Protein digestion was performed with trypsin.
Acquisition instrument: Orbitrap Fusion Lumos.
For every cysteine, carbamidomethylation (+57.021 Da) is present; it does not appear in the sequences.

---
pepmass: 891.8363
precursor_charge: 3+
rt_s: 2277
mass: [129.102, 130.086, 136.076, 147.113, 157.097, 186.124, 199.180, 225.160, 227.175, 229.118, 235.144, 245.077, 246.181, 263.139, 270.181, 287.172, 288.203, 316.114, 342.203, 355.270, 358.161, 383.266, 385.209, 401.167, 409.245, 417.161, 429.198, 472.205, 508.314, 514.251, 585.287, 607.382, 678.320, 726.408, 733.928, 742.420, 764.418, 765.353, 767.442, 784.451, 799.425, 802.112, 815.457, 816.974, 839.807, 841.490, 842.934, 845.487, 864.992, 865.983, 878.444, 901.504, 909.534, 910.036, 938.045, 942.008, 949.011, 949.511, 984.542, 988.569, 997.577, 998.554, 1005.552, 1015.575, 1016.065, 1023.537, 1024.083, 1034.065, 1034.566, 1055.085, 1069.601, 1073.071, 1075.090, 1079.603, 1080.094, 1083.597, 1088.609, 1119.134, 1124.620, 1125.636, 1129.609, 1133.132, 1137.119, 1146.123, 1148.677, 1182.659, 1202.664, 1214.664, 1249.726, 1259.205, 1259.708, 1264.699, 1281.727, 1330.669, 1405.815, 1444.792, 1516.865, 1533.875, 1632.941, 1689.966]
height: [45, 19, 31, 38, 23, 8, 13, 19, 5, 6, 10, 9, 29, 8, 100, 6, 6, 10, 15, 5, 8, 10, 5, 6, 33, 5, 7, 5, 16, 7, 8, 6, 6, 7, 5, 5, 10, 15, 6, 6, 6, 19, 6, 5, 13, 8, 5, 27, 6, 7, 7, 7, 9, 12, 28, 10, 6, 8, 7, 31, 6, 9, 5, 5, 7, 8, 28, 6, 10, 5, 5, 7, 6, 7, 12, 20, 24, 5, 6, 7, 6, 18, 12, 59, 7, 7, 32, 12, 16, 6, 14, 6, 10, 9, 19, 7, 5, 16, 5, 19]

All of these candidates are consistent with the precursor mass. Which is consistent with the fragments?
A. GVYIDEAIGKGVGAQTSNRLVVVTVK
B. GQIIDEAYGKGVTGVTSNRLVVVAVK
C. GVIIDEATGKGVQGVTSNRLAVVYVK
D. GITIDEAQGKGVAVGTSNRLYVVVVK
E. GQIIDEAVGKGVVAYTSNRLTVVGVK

C fits best. Matched b and y ions per candidate: 6 for A, 5 for B, 33 for C, 4 for D and 3 for E.

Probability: 0.99
Fragment ions: 129.102 [a2], 130.086 [y1-NH3], 136.076 [imm. Y], 147.113 [y1], 157.097 [b2], 186.124 [int. GK], 199.180 [int. II-CO], 227.175 [int. II], 229.118 [int. ID], 235.144 [int. VY-CO], 245.077 [int. DE], 246.181 [y2], 263.139 [int. VY], 270.181 [b3], 287.172 [int. TGK], 316.114 [int. DEA], 342.203 [int. IID], 355.270 [a4], 358.161 [int. IDE], 383.266 [b4], 409.245 [y3], 417.161 [int. DEAT], 429.198 [int. IDEA], 508.314 [y4], 607.382 [y5], 767.442 [y14++], 799.425 [b8], 802.112 [y23+++], 816.974 [y15++], 839.807 [y24+++], 845.487 [y16++], 909.534 [y17++], 910.036 [y17++ isotope], 938.045 [y18++], 942.008 [b19++], 984.542 [b10], 988.569 [y19++], 998.554 [b20++], 1015.575 [y20-NH3++], 1024.083 [y20++], 1034.065 [b21++], 1034.566 [b21++ isotope], 1075.090 [b22-NH3++], 1079.603 [y21-H2O++], 1080.094 [y21-NH3++], 1083.597 [b22++], 1088.609 [y21++], 1124.620 [b23-NH3++], 1133.132 [b23++], 1137.119 [y22-H2O++], 1146.123 [y22++], 1148.677 [y10], 1202.664 [y23++], 1214.664 [b24++], 1249.726 [y11], 1259.205 [y24++], 1259.708 [y24++ isotope], 1405.815 [y13], 1533.875 [y14], 1632.941 [y15], 1689.966 [y16]